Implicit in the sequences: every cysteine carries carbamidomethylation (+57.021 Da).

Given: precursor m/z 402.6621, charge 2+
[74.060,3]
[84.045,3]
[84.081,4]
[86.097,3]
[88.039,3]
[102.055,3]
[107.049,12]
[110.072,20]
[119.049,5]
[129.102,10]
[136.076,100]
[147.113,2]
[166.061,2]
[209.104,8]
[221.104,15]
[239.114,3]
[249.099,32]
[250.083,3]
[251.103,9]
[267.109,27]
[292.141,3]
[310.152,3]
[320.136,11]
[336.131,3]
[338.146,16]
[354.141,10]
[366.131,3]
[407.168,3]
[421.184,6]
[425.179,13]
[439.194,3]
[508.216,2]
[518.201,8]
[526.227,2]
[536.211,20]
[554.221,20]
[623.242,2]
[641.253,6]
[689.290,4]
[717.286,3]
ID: (-18.01)-EHATDYS
Est. probability: 99%
Modified residues: cyclisation to pyroglutamate on the N-terminus | Formula: C34H45N9O14 | Monoisotopic mass: 803.3086 Da | Explained intensity: 69% | Backbone bonds with an ion: 4 of 6 | Residues whose order the peaks leave open: E1-H2, Y6-S7
Ion assignments: 249.099 is b(2), 320.136 is b(3), 421.184 is b(4), 536.211 is b(5), 88.039 is y(1)-H2O, 251.103 is y(2)-H2O, 366.131 is y(3)-H2O, 338.146 is y(6)-H2O^2, 518.201 is b(5)-H2O, 84.045 is a(1), 221.104 is a(2), 292.141 is a(3), 508.216 is a(5), 209.104 is HA internal, 310.152 is HAT internal, 425.179 is HATD internal, 74.060 is Imm-T, 102.055 is Imm-E, 110.072 is Imm-H, 136.076 is Imm-Y

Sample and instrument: Organism of origin: Borreliella burgdorferi. Sample conditions: run type: fraction series; strain: B31-5A4; extract: total proteome, high pH reversed-phase fractionation; fraction: fraction 4.